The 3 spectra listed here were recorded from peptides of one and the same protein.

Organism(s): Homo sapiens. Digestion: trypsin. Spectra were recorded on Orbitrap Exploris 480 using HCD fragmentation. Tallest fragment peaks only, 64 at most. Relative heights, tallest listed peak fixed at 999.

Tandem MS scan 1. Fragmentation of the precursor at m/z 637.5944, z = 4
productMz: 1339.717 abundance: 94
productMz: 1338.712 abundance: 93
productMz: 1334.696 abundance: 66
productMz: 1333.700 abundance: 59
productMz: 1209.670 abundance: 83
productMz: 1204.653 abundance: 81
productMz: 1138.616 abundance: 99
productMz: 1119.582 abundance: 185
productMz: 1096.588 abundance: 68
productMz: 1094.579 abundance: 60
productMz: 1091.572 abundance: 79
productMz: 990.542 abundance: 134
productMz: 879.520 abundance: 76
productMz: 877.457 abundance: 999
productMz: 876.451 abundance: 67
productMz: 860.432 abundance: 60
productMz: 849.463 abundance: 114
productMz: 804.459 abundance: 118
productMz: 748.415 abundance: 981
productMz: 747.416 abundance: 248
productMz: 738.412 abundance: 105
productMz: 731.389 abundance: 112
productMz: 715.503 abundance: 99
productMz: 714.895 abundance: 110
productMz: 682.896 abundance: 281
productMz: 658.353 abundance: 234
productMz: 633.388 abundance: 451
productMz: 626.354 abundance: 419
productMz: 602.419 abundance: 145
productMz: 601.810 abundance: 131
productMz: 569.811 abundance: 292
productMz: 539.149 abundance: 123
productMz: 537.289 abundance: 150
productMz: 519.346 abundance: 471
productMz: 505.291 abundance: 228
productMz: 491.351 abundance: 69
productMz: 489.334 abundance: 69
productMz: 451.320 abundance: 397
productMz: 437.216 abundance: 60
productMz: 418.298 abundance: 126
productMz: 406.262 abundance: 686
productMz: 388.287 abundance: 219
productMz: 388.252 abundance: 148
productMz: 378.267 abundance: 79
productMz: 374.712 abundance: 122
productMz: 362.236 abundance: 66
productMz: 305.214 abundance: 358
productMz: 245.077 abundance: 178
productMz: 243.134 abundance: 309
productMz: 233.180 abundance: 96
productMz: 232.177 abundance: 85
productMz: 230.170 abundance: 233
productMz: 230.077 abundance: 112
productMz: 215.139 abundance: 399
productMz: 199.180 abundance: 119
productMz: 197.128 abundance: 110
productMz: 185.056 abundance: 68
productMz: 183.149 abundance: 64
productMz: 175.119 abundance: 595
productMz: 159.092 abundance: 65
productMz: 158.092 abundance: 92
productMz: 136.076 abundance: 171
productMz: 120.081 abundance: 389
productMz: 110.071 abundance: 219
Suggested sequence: (tmtpro)-TLNDELEIIEGM(ox)K(tmtpro)FDR (0.99)
Assignments: 175.119 y1, 437.216 y3, 537.289 y6^2, 601.810 y7^2, 658.353 y8^2, 714.895 y9^2, 406.262 b1, 519.346 b2, 633.388 b3, 748.415 b4, 877.457 b5, 990.542 b6, 1119.582 b7, 158.092 y1-NH3, 505.291 y6-CH4SO^2, 1138.616 y7-CH4SO, 569.811 y7-CH4SO^2, 626.354 y8-CH4SO^2, 682.896 y9-CH4SO^2, 731.389 b4-NH3, 860.432 b5-NH3, 378.267 a1, 491.351 a2, 849.463 a5, 215.139 int EL-CO, 230.077 int ND, 243.134 int EL, 245.077 int DE, 120.081 immonium F, 305.214 tag ion

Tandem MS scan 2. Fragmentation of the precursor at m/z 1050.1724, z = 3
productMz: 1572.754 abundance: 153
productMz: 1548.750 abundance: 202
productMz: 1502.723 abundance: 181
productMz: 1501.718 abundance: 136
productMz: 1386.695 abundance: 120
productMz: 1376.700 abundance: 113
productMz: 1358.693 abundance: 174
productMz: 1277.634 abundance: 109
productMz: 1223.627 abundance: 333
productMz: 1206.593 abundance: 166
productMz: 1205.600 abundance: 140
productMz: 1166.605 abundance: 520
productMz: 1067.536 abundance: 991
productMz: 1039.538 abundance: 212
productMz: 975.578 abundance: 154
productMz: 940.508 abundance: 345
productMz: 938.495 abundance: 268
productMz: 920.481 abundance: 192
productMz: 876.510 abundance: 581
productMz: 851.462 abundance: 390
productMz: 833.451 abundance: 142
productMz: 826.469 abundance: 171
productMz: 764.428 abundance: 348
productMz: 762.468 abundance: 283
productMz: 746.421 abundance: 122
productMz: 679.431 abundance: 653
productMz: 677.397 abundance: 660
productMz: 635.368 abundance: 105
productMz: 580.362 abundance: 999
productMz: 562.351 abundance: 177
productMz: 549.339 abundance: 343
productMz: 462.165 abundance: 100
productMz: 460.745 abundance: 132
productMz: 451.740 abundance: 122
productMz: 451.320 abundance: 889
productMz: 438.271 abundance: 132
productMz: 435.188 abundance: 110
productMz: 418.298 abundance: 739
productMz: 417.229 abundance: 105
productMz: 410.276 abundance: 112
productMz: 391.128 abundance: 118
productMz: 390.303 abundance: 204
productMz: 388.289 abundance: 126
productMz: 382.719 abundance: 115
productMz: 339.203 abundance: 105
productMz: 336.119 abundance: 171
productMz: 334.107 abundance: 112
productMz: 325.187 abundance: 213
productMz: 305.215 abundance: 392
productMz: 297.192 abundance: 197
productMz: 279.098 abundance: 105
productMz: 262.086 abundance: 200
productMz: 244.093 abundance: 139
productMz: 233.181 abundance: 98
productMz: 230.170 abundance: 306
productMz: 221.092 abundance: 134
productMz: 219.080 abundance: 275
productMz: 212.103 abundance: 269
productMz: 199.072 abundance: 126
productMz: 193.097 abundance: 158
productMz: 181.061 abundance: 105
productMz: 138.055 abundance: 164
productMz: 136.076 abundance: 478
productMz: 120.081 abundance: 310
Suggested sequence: (tmtpro)-IMQSSSEVGYDAM(ox)AGDFVNM(ox)VEK(tmtpro) (0.99)
Assignments: 451.320 y1, 580.362 y2, 679.431 y3, 826.469 y4, 940.508 y5, 1358.693 y9, 418.298 b1, 549.339 b2, 677.397 b3, 764.428 b4, 851.462 b5, 938.495 b6, 1067.536 b7, 1166.605 b8, 1223.627 b9, 1386.695 b10, 1501.718 b11, 1572.754 b12, 562.351 y2-H2O, 762.468 y4-CH4SO, 876.510 y5-CH4SO, 975.578 y6-CH4SO, 746.421 b4-H2O, 833.451 b5-H2O, 920.481 b6-H2O, 1206.593 b9-NH3, 390.303 a1, 1039.538 a7, 193.097 int GY-CO, 219.080 int AM(ox), 221.092 int GY, 244.093 int AGD, 262.086 int NM(ox), 279.098 int YD, 334.107 int DAM(ox), 336.119 int GYD, 391.128 int M(ox)AGD, 435.188 int VGYD, 120.081 immonium F, 136.076 immonium Y, 305.215 tag ion, 1502.723 b11 13C

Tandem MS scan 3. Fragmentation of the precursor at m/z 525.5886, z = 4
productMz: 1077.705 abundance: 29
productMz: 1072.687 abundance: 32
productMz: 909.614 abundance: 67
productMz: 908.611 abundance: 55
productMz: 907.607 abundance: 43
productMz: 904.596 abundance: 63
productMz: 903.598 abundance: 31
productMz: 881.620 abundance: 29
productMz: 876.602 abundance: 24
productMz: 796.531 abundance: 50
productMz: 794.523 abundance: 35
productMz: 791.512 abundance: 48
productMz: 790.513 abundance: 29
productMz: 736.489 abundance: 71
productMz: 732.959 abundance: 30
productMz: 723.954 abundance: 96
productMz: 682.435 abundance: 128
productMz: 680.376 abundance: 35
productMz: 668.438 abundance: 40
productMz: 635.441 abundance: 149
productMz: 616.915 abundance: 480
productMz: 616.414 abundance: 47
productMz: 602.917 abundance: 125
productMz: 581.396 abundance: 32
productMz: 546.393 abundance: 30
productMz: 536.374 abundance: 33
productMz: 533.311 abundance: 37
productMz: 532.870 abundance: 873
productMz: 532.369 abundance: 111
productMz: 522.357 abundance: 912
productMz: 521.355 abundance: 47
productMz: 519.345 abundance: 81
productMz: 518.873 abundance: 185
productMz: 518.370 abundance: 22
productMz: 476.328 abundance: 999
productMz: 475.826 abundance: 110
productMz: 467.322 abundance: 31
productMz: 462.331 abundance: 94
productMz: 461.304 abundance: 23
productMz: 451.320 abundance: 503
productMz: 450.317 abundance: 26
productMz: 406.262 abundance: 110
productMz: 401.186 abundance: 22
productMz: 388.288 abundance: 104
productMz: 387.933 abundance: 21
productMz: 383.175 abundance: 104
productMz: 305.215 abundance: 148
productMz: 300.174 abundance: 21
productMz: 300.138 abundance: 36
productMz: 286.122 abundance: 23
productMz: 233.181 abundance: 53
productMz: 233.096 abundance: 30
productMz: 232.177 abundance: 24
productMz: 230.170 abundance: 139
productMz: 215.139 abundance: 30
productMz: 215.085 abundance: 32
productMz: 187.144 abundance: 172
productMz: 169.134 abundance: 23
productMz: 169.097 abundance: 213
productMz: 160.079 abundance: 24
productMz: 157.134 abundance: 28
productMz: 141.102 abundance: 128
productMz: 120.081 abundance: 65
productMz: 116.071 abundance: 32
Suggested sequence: (tmtpro)-TLK(tmtpro)IPAMTIAK(tmtpro) (0.99)
Assignments: 451.320 y1, 522.357 y2, 635.441 y3, 736.489 y4, 406.262 b1, 519.345 b2, 476.328 b3^2, 532.870 b4^2, 581.396 b5^2, 616.915 b6^2, 682.435 b7^2, 732.959 b8^2, 467.322 b3-H2O^2, 723.954 b8-H2O^2, 141.102 int PA-CO, 169.097 int PA, 187.144 int TI-CO, 215.085 int MT-H2O, 215.139 int TI, 233.096 int MT, 300.138 int PAM, 401.186 int PAMT, 546.393 int LK(tmtpro), 305.215 tag ion

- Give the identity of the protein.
  60 kDa heat shock protein, mitochondrial (HSPD1, P10809).

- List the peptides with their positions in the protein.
  TLNDELEIIEGMKFDR (206-221), TLKIPAMTIAK (471-481), IMQSSSEVGYDAMAGDFVNMVEK (494-516).

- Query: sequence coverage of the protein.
  Coverage by residue: 50 of 573 (9%).